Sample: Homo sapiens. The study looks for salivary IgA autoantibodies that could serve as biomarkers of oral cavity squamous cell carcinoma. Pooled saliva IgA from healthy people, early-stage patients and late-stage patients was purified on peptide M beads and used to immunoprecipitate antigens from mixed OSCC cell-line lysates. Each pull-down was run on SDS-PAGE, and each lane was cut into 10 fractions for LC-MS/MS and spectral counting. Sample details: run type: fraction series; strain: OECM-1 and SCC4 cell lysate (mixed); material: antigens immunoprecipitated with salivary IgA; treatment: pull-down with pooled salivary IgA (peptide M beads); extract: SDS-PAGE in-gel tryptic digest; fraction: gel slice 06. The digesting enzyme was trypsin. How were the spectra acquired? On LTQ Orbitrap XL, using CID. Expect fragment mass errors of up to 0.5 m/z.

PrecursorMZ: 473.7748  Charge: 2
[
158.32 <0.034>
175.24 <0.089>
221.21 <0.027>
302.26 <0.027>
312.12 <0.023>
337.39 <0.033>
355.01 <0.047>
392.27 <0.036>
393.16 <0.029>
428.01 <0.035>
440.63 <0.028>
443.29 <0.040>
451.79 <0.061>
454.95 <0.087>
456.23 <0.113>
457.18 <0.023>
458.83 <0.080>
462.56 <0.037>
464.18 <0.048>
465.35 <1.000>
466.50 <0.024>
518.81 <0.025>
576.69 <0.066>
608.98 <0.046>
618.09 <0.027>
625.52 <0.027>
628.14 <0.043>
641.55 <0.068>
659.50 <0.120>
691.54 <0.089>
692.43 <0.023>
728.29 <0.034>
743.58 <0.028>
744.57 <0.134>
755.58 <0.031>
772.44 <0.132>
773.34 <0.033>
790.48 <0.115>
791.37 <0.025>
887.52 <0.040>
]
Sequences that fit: {"RVTQSSIR": "good, 95%"}
Mods: none
Theoretical neutral mass: 945.5356 Da
Error: -0.6 ppm
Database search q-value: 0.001
Specificity: one end was not made by the enzyme
Ion assignments:
175.24,y1
462.56,y4
691.54,y6
790.48,y7
659.50,b6
772.44,b7
158.32,y1-NH3
641.55,b6-H2O
755.58,b7-NH3
744.57,a7
692.43,y6 M+1
773.34,b7 M+1
791.37,y7 M+1